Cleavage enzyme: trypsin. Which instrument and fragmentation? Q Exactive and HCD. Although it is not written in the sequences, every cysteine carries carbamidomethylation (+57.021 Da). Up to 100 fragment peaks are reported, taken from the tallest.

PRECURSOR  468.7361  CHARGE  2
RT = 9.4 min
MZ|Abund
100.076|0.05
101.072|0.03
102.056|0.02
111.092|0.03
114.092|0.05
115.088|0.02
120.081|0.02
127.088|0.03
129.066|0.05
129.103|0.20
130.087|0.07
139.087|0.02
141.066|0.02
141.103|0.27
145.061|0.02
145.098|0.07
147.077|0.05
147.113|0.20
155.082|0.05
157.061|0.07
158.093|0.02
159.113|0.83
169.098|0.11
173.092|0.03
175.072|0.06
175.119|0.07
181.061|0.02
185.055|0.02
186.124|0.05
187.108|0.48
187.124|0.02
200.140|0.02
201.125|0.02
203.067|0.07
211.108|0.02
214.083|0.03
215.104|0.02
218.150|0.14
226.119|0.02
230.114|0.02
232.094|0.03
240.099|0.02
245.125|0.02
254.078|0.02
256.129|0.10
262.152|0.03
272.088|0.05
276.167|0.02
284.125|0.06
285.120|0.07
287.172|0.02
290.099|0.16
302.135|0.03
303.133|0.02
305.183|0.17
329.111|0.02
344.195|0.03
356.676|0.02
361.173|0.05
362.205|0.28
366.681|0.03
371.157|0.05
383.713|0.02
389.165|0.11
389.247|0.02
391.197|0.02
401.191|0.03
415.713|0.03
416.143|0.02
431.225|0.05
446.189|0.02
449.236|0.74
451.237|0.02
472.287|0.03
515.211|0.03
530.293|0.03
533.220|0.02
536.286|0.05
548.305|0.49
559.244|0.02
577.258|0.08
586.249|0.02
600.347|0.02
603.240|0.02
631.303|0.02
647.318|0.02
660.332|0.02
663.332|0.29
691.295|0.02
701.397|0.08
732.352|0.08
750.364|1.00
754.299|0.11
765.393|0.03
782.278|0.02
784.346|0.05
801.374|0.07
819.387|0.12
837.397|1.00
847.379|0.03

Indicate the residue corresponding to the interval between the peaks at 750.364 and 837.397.
The gap equals 87.033 and corresponds to serine (S), which has a residue mass of 87.032.

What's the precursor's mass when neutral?
It comes to 935.458 Da, via (m/z − 1.00728) × 2.

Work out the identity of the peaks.
750.364: y8, 837.397: y9, 159.113: a2, 449.236: y5, 548.305: y6, 187.108: b2, 663.332: y7, 362.205: y4, 129.103: y1-H2O, 147.113: y1, 305.183: y3, 290.099: int SSD, 218.150: y2, 819.387: y9-H2O, 389.165: b4, 169.098: b2-H2O, 256.129: b3-H2O, 732.352: y8-H2O, 157.061: int SS-H2O, 130.087: y1-NH3, 203.067: int SD, 284.125: int SDV-H2O, 175.072: int SS, 361.173: a4, 272.088: int SSD-H2O, 371.157: b4-H2O, 431.225: y5-H2O, 147.077: int SS-CO, 214.083: int SGS-H2O, 366.681: y8-H2O^2, 232.094: int SGS, 530.293: y6-H2O, 302.135: int SDV, 344.195: y4-H2O, 200.140: y2-H2O, 145.061: int SG, 185.055: int SD-H2O, 201.125: y2-NH3, 303.133: int SGSA, 215.104: int DV, 287.172: y3-H2O

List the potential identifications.
VSSDVSGSAK 0.99